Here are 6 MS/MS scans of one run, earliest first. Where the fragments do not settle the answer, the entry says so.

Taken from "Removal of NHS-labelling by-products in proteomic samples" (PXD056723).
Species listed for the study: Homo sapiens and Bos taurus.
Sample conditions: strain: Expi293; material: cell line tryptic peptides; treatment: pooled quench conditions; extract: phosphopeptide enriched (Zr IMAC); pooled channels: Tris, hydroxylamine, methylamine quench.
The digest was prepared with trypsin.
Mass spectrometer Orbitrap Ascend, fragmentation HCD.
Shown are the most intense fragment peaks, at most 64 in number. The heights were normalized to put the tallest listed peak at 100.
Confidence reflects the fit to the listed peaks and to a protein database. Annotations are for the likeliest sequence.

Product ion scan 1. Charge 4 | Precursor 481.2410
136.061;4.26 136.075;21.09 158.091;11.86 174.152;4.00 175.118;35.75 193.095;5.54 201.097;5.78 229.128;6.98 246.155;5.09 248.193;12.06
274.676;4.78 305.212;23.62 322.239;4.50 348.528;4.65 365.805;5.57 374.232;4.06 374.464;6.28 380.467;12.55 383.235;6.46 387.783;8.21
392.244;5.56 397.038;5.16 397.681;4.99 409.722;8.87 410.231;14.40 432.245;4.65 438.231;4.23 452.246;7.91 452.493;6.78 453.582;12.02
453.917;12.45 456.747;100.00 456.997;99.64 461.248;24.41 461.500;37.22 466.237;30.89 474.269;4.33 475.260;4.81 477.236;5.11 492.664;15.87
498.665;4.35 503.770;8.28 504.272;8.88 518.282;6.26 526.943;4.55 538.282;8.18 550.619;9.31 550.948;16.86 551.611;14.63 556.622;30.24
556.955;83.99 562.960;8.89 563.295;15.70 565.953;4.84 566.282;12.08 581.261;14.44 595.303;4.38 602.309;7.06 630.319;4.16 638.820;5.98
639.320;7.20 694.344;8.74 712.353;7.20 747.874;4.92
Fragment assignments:
- immonium Y, 136.075
- y1-17, 158.091
- y1, 175.118
- y2-17, 229.128
- y2, 246.155
- b2^2, 274.676
- tag ion, 305.212
- b1, 392.244
- b5-98^2, 409.722
- b6-98^2, 438.231
- parent-98^4, 456.747
- parent-98^4 13C, 456.997
- y4, 466.237
- y8^2, 475.260
- y9^2, 503.770
- y9^2 13C, 504.272
- y10-98^2, 538.282
- y5, 581.261
- y11-98^2, 595.303
- y12-98^2, 638.820
- y12-98^2 13C, 639.320
- y6, 694.344
Best hit: [TMTpro]-SRSNS[Phospho]GVRLDGYAR
Confidence in the match: likely, 80%
Lower-ranked matches: [TMTpro]-SRS[Phospho]NSGVRLDGYAR [long shot, 15%]
Localization is not certain.
Precursor neutral mass: 1920.935 Da

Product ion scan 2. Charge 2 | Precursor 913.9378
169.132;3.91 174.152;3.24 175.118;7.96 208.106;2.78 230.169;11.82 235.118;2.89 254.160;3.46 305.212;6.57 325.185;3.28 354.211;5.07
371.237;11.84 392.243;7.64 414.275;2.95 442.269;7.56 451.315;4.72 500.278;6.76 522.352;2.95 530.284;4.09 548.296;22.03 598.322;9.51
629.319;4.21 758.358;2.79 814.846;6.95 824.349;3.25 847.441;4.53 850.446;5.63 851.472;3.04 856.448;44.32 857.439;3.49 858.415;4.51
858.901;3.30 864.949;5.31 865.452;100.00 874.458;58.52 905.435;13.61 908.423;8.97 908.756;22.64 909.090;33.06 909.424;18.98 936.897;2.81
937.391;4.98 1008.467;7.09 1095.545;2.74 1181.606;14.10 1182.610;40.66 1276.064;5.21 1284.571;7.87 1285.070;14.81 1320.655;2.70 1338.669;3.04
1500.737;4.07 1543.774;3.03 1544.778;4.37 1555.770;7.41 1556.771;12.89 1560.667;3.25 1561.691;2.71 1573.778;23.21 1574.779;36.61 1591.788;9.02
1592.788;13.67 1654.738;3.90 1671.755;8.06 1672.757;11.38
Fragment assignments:
- y1, 175.118
- tag ion, 305.212
- y3-17, 354.211
- y3, 371.237
- b1, 392.243
- y4, 500.278
- b3-98, 548.296
- y5, 629.319
- y6, 758.358
- parent-98^2, 864.949
- y10, 1181.606
Best hit: [TMTpro]-SSS[Phospho]PVQVEEEPVR
Confidence in the match: likely, 80%
Lower-ranked matches: [TMTpro]-SS[Phospho]SPVQVEEEPVR [long shot, 10%]
Localization is not certain.
Precursor neutral mass: 1825.861 Da

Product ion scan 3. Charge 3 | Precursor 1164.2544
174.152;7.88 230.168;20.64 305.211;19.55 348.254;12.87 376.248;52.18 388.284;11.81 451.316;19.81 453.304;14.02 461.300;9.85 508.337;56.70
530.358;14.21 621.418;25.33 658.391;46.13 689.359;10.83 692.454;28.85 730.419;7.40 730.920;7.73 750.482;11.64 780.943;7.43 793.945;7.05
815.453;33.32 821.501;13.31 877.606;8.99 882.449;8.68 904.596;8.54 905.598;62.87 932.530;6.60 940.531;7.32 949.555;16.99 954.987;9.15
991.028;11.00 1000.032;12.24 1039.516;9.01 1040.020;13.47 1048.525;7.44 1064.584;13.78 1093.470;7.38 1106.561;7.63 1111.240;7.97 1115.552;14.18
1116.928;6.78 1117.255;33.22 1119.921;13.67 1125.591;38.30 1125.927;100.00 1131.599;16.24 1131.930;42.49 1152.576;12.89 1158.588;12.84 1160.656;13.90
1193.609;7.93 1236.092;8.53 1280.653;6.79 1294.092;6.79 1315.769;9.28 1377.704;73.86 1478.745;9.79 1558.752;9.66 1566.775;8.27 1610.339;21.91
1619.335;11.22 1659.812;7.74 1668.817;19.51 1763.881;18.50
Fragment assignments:
- tag ion, 305.211
- a1, 348.254
- b1, 376.248
- y1, 451.316
- b3^2, 453.304
- y2, 508.337
- internal PK[TMTpro], 530.358
- y3, 621.418
- b7^2, 658.391
- y10^2, 689.359
- y4, 692.454
- b9^2, 730.419
- b9^2 13C, 730.920
- b10^2, 780.943
- b11-98^2, 815.453
- y5, 821.501
- a3, 877.606
- y14^2, 882.449
- b3, 905.598
- y6-17, 932.530
- internal PK[TMTpro]PPTD, 940.531
- y6, 949.555
- b13-17^2, 954.987
- y18-98^2, 1039.516
- y18-98^2 13C, 1040.020
- b15-18^2, 1048.525
- y7, 1064.584
- parent-98^3, 1131.599
- parent-98^3 13C, 1131.930
- parent-17^3, 1158.588
- y8, 1193.609
- y9, 1280.653
- b7, 1315.769
- y10, 1377.704
- y11, 1478.745
- y14, 1763.881
Best hit: [TMTpro]-APK[TMTpro]PPTDGSTS[Phospho]PTSTPSEDQEALGK[TMTpro]
Confidence in the match: near certain, 98%
Elemental formula: C128[13C]21H244N31[15N]6O55P; Share of listed intensity explained: 62%; Bonds covered: 17 of 24; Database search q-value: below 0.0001; Precursor neutral mass: 3489.741 Da

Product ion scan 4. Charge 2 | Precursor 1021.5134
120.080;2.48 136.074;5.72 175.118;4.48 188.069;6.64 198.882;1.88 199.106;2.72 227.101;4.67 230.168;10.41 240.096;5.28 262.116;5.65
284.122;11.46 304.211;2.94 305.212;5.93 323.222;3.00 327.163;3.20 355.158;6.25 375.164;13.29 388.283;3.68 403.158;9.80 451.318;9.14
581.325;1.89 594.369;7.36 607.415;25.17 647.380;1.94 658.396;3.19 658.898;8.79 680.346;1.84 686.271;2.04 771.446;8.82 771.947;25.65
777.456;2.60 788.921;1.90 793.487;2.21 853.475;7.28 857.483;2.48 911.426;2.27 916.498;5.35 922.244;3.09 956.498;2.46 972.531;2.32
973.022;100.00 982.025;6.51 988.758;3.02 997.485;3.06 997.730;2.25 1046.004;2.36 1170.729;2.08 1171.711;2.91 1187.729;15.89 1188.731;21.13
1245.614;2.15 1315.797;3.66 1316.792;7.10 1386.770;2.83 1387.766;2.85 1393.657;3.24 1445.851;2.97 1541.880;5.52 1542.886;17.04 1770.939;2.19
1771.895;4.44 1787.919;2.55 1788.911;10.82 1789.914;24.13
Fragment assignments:
- immonium Y, 136.074
- y1, 175.118
- b3-98, 240.096
- internal PEG, 284.122
- tag ion, 305.212
- internal PEGA, 355.158
- b4-98, 403.158
- internal PAILAD, 581.325
- y8^2, 594.369
- y2, 607.415
- y10^2, 658.396
- b7-98, 686.271
- y12^2, 771.446
- y4, 793.487
- parent-98^2, 972.531
- y8, 1187.729
- y8 13C, 1188.731
- y10, 1315.797
- y12, 1541.880
Best hit: [Acetyl]-AGS[Phospho]YPEGAPAILADK[TMTpro]R
Confidence in the match: near certain, 99%
Elemental formula: C81[13C]7H142N21[15N]2O30P; Share of listed intensity explained: 30%; Bonds covered: 6 of 15; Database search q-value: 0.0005; Precursor neutral mass: 2041.012 Da

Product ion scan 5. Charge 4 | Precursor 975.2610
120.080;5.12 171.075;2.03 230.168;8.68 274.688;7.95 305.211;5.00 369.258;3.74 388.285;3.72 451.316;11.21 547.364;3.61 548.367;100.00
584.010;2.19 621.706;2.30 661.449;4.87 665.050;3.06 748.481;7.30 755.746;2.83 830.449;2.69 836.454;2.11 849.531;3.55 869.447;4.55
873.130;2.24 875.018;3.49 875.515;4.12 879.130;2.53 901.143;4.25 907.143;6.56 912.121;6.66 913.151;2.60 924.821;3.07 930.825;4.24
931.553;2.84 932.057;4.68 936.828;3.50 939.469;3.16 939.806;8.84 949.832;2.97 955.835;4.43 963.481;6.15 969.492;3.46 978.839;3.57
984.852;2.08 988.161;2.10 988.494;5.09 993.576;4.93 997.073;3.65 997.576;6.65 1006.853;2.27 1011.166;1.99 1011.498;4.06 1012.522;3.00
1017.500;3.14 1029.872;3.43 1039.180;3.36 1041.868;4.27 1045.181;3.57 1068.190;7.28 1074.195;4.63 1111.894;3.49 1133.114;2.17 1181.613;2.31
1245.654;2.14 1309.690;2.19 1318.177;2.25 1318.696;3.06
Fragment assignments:
- immonium F, 120.080
- y2^2, 274.688
- tag ion, 305.211
- b1^2, 369.258
- y1, 451.316
- y2, 548.367
- y3, 661.449
- b9^3, 665.050
- y4, 748.481
- y5, 849.531
- b7^2, 875.018
- b7^2 13C, 875.515
- b8^2, 931.553
- b8^2 13C, 932.057
- b18^3, 988.161
- b18^3 13C, 988.494
- y7, 993.576
- b9^2, 997.073
- b9^2 13C, 997.576
Best hit: [TMTpro]-K[TMTpro]SFSK[TMTpro]EELMSS[Phospho]DLEETAGSTSIPK[TMTpro]
Confidence in the match: toss-up, 40%
Lower-ranked matches: [TMTpro]-K[TMTpro]SFSK[TMTpro]EELMS[Phospho]SDLEETAGSTSIPK[TMTpro] [toss-up, 40%]; [TMTpro]-K[TMTpro]SFSK[TMTpro]EELMSSDLEET[Phospho]AGSTSIPK[TMTpro] [long shot, 10%]
Localization is not certain.
Precursor neutral mass: 3897.015 Da

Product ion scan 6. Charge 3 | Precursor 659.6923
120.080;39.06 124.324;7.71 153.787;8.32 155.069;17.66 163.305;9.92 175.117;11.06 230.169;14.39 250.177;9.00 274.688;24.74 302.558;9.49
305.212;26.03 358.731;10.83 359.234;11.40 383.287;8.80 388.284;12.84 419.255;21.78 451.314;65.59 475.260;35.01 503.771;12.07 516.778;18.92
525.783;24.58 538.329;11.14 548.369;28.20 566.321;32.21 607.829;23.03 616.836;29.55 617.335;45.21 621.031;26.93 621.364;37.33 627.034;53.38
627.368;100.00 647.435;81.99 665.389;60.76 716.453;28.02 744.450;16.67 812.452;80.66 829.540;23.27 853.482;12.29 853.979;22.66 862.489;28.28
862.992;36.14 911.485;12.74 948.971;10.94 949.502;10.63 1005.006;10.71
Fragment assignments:
- immonium F, 120.080
- tag ion, 305.212
- y4-98^2, 358.731
- b1, 419.255
- y1, 451.314
- b5^2, 475.260
- b6-18^2, 516.778
- b6^2, 525.783
- a2, 538.329
- b2, 566.321
- b8-98^2, 616.836
- parent-98^3, 627.034
- parent-98^3 13C, 627.368
- y3, 647.435
- b3, 665.389
- y4-98, 716.453
- b4, 812.452
- y5-98, 829.540
- b5, 949.502
Best hit: [TMTpro]-NFVFHTLS[Phospho]PVK[TMTpro]
Confidence in the match: near certain, 99%
Elemental formula: C78[13C]14H144N17[15N]4O24P; Share of listed intensity explained: 62%; Bonds covered: 8 of 10; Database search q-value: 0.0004; Precursor neutral mass: 1976.055 Da